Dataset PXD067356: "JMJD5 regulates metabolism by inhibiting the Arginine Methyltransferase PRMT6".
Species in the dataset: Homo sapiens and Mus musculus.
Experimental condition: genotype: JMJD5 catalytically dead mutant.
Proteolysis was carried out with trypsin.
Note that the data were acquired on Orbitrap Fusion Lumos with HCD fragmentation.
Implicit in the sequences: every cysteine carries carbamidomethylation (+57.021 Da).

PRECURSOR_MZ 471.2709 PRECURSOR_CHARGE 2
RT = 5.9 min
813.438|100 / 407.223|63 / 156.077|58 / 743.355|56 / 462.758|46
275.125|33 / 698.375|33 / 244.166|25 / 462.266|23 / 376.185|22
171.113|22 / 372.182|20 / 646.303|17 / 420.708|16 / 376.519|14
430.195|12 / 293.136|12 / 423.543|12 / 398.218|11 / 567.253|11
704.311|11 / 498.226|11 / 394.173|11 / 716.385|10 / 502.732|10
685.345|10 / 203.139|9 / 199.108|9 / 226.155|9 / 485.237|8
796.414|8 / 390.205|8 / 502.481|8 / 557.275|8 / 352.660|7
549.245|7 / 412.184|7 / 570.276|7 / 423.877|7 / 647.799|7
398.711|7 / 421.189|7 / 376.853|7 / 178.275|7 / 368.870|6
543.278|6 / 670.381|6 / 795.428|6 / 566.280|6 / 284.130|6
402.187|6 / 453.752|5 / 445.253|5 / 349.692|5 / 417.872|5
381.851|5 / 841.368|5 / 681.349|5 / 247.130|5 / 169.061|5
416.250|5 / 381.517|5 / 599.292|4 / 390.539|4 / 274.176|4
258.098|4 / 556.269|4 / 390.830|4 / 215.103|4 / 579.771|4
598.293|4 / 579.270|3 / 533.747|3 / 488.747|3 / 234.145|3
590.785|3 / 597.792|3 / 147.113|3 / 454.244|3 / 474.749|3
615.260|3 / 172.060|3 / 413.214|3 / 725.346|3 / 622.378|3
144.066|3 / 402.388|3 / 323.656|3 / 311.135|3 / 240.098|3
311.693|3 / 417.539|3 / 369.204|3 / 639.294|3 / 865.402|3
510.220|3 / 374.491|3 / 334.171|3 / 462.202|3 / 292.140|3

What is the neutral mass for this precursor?
940.527 Da, found by subtracting 1.00728 from the m/z and multiplying the difference by 2.

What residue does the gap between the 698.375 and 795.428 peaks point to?
Subtraction gives 97.053, which matches the residue mass of proline (P) (97.053).

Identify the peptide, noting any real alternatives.
KPQRGMPK
Est. probability: 90%
Next best: none

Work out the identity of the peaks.
147.11 y1; 226.16 b2; 244.17 y2; 349.69 b6^2; 398.22 b7^2; 398.71 y7-17^2; 407.22 y7^2; 462.27 prec-18^2; 462.76 prec-17^2; 670.38 a6; 681.35 b6-17; 698.38 b6; 716.39 y6; 795.43 b7; 796.41 y7-17; 813.44 y7